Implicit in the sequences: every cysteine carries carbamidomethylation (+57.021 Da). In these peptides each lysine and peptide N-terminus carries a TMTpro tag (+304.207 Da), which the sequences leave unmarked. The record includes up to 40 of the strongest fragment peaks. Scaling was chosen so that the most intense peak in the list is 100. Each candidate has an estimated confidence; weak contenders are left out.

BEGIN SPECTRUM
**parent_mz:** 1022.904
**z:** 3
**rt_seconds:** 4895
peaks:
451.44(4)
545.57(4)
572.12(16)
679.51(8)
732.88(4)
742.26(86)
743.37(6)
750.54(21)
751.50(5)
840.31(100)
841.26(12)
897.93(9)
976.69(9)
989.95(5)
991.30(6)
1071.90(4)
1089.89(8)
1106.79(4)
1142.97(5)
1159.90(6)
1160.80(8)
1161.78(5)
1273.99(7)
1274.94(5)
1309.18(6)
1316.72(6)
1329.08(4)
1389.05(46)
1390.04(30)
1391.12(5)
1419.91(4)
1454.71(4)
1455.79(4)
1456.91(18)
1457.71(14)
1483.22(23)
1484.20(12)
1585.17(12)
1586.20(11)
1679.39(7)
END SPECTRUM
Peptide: MGGEAPELALDPVPQDASTKK, 0.99
Mods: only the fixed ones; Chemical formula: C116[13C]21H227N27[15N]6O42S; Intensity explained: 62%; Cleavages seen: 11 of 20; Species: Homo sapiens; Order not fixed by the main ion series: G2-E4, P6-E7, P12-V13, P14-D16, A17-K20
Peak annotations: y1 (451.44), y5(2+) (572.12), b4 (679.51), y8(2+) (742.26), b5 (750.54), b5 isotope (751.50), y11(2+) (897.93), b7 (976.69), b8 (1089.89), b9 (1160.80), b9 isotope (1161.78), b10 (1273.99), b10 isotope (1274.94), b20(2+) (1309.18), y20(2+) (1316.72), b11 (1389.05), b11 isotope (1390.04), y8 (1483.22), y8 isotope (1484.20), b13 (1585.17), b13 isotope (1586.20), y10 (1679.39)

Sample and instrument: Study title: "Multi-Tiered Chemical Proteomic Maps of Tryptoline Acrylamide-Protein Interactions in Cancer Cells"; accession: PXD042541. Sample: Homo sapiens. enzyme=trypsin. The technique used to fragment the peptides was CID. The fragment scans are low resolution (about ±0.5 m/z).